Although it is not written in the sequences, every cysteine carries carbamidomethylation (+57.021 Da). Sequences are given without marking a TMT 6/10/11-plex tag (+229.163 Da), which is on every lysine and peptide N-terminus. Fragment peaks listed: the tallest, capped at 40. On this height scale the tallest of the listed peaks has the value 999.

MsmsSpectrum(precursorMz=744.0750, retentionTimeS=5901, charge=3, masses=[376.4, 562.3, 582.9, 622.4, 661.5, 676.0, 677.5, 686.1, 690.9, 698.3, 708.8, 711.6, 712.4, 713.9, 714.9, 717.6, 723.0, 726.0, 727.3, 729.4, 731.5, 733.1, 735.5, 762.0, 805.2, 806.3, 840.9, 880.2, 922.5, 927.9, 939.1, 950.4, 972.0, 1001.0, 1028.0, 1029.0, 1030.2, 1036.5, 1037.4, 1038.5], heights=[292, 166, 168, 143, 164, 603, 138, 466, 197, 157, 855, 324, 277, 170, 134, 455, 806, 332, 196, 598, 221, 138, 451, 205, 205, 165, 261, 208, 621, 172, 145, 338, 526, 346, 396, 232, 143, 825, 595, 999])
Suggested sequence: TYQEEGEKVSAYVLR, probability 99%
Elemental formula: C94[13C]8H162N22[15N]2O31
Explained intensity: 26%
Backbone bonds with an ion: 9 of 14
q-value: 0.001
Species: Homo sapiens
Neutral mass: 2229.203 Da
Residues whose order the peaks leave open: Y2-Q3, G6-E7, K8-V9, S10-A11, L14-R15
Marked peaks:
582.9	y8^2+
676.0	y10^2+
805.2	y12^2+
950.4	y14^2+
622.4	b3
376.4	b4^2+
762.0	b9^2+
840.9	b11^2+
922.5	b12^2+
972.0	b13^2+
731.5	y11-18^2+

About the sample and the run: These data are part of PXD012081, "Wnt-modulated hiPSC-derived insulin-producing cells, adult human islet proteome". Sample species: Homo sapiens. The study tests whether modulating Wnt signalling (WNT3A, WNT4, WNT5A, WNT5B, WNT5A plus WNT5B, or the tankyrase inhibitor G007-LK) helps hiPSC-derived stage 7 insulin-producing cells mature toward adult human islets. Cells from three hiPSC lines at stages S6, S7 day 7, S7 day 14 and Wnt-modulated S7 cells, together with pooled adult human islets, were compared by TMT 11-plex global proteomics. Each LC-MS run is one basic-pH fraction of a multiplexed pool, so each run holds all conditions. Experimental condition: run type: fraction series; material: hiPSC-derived pancreatic endocrine cells and adult pancreatic islets (mixed in TMT pool); extract: basic pH reversed-phase peptide fraction. Digestion: trypsin. Instrument: Orbitrap Fusion, CID. MS2 resolution: low (0.5 m/z tolerance).